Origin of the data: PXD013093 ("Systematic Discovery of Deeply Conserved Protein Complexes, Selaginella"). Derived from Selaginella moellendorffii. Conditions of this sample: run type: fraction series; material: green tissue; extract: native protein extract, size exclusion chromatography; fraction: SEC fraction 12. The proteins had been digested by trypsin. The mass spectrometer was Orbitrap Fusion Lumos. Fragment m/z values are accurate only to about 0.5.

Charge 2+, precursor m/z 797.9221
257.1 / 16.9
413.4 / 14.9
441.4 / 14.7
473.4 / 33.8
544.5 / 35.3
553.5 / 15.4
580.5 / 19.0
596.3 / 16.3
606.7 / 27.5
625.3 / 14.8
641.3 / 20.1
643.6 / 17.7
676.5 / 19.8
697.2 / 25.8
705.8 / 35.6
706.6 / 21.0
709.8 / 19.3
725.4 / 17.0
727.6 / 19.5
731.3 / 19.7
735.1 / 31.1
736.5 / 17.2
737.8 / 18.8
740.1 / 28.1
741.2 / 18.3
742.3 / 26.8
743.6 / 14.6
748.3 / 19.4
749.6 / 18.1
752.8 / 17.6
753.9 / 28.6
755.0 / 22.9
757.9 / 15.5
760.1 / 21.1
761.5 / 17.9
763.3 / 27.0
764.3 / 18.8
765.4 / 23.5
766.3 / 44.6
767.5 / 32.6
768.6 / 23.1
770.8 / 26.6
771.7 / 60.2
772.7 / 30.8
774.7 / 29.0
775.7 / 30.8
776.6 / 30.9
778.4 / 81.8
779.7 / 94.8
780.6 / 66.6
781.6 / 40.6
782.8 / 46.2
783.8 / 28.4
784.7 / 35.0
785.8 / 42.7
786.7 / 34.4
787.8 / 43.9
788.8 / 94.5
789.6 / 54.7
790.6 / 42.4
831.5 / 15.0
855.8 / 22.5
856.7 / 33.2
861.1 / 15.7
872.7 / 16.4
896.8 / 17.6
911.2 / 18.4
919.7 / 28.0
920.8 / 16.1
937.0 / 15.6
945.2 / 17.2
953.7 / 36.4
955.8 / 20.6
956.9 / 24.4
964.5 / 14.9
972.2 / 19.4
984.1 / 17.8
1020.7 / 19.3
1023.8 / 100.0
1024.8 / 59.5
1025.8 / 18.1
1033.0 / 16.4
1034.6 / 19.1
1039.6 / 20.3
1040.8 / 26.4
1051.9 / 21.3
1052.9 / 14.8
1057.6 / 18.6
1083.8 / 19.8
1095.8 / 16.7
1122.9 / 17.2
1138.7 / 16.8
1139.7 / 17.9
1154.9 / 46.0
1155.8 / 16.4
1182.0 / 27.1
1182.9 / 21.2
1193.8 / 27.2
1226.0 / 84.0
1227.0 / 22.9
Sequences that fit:
1. NAAIANSYFVAAINR (0.99)
Modified residues: none; Precursor error: +2.1 ppm; Cleavages seen: 10 of 14; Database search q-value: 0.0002; Residues the ladder does not order: N1-A2, A3-I4, I13-R15
Peak labels:
- a5, 413.4
- b5, 441.4
- y4, 473.4
- y5, 544.5
- y6, 643.6
- y13^2+, 705.8
- prec-H2O^2+, 788.8
- y7, 790.6
- y8, 953.7
- b10-NH3, 1034.6
- y9, 1040.8
- b11, 1122.9
- y10, 1154.9
- y10 isotope, 1155.8
- b12, 1193.8
- y11, 1226.0
- y11 isotope, 1227.0